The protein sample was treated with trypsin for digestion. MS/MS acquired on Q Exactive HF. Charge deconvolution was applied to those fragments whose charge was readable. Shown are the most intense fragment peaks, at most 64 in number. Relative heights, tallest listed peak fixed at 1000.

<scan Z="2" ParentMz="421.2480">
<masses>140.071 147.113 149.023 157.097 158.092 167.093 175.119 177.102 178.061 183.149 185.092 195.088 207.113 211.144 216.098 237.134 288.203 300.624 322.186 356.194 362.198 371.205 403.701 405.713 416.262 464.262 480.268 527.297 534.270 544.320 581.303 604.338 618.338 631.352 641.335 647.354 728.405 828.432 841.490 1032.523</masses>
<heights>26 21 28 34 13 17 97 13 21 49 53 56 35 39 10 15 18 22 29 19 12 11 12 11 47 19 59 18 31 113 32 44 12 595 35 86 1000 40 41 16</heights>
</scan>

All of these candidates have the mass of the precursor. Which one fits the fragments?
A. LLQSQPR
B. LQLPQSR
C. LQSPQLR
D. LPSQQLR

Final answer: D, LPSQQLR.

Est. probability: 99%
Peak annotations: 157.097 internal-PS-CO; 158.092 y1-NH3; 175.119 y1; 183.149 a2; 185.092 internal-PS; 211.144 b2; 216.098 internal-SQ; 288.203 y2; 356.194 y6-NH3++; 416.262 y3; 527.297 y4-NH3; 544.320 y4; 631.352 y5; 728.405 y6; 841.490 p